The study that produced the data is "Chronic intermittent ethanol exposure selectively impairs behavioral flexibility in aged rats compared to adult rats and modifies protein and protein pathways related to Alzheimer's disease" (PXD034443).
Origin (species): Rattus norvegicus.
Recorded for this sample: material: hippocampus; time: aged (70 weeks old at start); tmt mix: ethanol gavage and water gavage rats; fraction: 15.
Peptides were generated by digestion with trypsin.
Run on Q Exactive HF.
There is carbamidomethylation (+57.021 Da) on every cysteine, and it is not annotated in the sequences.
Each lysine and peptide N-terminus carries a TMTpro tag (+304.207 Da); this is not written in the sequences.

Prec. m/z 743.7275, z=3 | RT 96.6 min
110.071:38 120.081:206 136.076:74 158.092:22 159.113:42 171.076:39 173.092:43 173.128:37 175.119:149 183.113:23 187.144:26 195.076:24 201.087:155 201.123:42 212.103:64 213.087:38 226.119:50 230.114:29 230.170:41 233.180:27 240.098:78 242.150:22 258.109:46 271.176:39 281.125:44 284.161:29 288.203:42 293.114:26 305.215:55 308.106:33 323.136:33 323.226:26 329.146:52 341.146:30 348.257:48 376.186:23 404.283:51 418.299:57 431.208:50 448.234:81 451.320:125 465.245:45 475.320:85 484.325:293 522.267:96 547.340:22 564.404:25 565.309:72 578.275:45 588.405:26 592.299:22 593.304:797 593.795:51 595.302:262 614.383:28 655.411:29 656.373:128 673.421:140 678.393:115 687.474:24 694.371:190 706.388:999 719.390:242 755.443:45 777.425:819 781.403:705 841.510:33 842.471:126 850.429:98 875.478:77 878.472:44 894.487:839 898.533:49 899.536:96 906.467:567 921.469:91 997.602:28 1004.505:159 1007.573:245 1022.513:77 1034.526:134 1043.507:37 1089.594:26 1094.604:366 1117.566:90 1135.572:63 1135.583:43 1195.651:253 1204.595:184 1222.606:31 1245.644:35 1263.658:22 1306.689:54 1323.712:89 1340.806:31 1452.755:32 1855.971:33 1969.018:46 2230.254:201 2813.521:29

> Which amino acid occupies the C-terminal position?
R, arginine.

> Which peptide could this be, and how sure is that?
CGAIAEQTSILSVFCLR
Confidence: 0.99
Runners-up: none in contention

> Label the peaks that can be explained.
b(4)	706.39
y(7)	894.49
b(5)	777.43
b(3)	593.30
y(6)	781.40
b(6)	906.47
y(9)	1094.60
y(4)	595.30
y(10)	1195.65
y(8)	1007.57
F immonium	120.08
y(5)	694.37
b(9)-H2O	1204.60
internal-AE	201.09
y(1)	175.12
b(7)	1034.53
a(4)	678.39
b(2)	522.27
b(8)-H2O	1117.57
y(11)	1323.71
y(3)	448.23
internal-EQ-H2O	240.10
a(3)	565.31
internal-QT-H2O	212.10
b(8)	1135.57
intact tag	305.22
y(11)-NH3	1306.69
internal-AEQ	329.15
y(3)-NH3	431.21
internal-EQ	258.11
y(4)-NH3	578.28
b(1)	465.25
a(6)	878.47
internal-AE-CO	173.09
y(2)	288.20
internal-SI	201.12
y(2)-NH3	271.18
internal-SI-CO	173.13
internal-FC	308.11
y(12)	1452.76
b(9)	1222.61
internal-QT	230.11
internal-SI-H2O	183.11
y(1)-NH3	158.09
internal-GAI	242.15

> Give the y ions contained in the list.
y1, y2, y3, y4, y5, y6, y7, y8, y9, y10, y11 and y12.